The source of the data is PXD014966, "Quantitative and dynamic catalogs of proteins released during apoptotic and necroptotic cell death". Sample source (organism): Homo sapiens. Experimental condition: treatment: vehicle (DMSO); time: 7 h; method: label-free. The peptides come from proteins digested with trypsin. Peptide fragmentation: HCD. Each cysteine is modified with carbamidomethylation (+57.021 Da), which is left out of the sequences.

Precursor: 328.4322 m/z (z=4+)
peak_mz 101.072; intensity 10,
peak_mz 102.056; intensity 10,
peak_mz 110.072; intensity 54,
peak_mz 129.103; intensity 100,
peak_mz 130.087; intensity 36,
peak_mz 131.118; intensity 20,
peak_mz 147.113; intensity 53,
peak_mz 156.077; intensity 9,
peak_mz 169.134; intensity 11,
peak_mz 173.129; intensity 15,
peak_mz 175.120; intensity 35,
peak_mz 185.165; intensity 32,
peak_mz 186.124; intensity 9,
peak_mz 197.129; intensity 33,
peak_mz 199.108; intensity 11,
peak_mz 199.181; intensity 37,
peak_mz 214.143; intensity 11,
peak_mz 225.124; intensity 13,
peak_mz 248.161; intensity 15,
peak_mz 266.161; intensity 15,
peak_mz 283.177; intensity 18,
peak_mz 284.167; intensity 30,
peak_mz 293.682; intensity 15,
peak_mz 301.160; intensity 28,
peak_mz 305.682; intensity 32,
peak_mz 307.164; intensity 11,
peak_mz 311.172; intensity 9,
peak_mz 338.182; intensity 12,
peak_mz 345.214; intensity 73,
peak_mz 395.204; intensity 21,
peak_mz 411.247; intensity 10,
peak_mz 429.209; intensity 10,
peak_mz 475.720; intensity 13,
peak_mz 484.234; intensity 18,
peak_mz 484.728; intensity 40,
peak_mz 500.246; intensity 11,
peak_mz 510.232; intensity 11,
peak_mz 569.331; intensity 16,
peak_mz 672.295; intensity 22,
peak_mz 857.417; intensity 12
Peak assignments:
147.11: y1
500.25: y4
672.30: y6
857.42: y8
429.21: y8²⁺
129.10: y1-H2O
130.09: y1-NH3
266.16: y2-H2O
395.20: y3-H2O
484.23: y9-H2O²⁺
484.73: y9-NH3²⁺
185.17: a2
101.07: immonium Q
102.06: immonium E
110.07: immonium H
Rank 1: VLLQGKGDSEHK
Assignment confidence: 90%
Formula: C56H95N17O19
Theoretical neutral mass: 1309.6990 Da
Mass error: +0.5 ppm
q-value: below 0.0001
Protein match: Myosin-9 (MYH9, P35579)
Location: 1235-1246
Precursor neutral mass: 1309.700 Da